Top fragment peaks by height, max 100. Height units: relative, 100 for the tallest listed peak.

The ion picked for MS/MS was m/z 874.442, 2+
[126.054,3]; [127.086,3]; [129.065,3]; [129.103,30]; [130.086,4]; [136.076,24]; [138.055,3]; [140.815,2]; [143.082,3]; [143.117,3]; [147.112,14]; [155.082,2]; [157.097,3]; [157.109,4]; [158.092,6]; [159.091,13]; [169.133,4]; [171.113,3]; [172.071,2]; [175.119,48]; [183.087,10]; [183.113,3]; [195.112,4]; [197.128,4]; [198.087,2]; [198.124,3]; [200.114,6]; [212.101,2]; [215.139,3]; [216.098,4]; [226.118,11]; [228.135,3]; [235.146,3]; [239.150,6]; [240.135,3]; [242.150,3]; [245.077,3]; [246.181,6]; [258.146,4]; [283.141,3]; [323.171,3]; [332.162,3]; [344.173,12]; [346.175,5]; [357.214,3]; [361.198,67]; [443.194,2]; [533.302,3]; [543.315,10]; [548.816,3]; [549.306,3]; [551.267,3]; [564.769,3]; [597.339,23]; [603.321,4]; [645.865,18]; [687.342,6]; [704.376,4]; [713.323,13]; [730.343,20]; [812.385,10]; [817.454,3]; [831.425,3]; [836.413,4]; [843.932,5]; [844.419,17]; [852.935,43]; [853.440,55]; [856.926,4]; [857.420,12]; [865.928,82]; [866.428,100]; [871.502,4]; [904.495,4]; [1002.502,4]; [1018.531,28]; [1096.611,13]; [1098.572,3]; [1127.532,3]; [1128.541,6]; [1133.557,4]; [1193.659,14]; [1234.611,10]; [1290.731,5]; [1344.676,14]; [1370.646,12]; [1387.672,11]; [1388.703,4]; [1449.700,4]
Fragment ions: y_1+ 175.119, y_2+ 361.198, y_4+ 603.321, y_5+ 704.376, y_6+ 817.454, y_7+ 904.495, y_8+ 1018.531, y_9+ 1133.557, y_10+ 1234.611, y_12+ 1449.700, b_1+ 200.114, b_6+ 730.343, b_12+ 1387.672, y_1-H2O+ 157.109, y_1-NH3+ 158.092, y_2-NH3+ 344.173, y_5-NH3+ 687.342, y_11-H2O+ 1344.676, b_6-NH3+ 713.323, b_10-H2O+ 1127.532, b_10-NH3+ 1128.541, b_10-NH3++ 564.769, b_12-NH3+ 1370.646, parent-NH3++ 865.928, int IT-H2O 197.128, int SQ-H2O 198.087, int IT 215.139, int SQ 216.098, imm W 159.091, parent-NH3++ iso1 866.428
Potential peptides: {"[+43.0058]-RVSQTDNSITLEWR": "99%"}
Modified residues: carbamylation on the N-terminus | Formula: C73H118N24O26 | Theoretical neutral mass: 1746.8649 Da | Intensity explained: 53% | Bonds covered: 11 of 13 | Protein match: Tenascin (TNC, P24821) | Protein positions: 901-914 | Protein's organism: Homo sapiens

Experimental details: Sample: Homo sapiens. Pilot study comparing proteomics quantification strategies (label-free, tandem mass tag labelling and data-independent acquisition) on lung squamous cell carcinomas and adjacent lung tissues. This dataset is the label-free arm: four tumour and four adjacent non-tumour tissue samples, each split into 12 basic reversed-phase fractions and injected in duplicate. Sample details: material: lung tissue; clinical group: lung squamous cell carcinoma tumor; method: label-free LC-MS/MS, Q Exactive, basic reversed-phase fractionation; fraction: bRPLC fraction 06. The protease here was trypsin. The fragments were produced by HCD.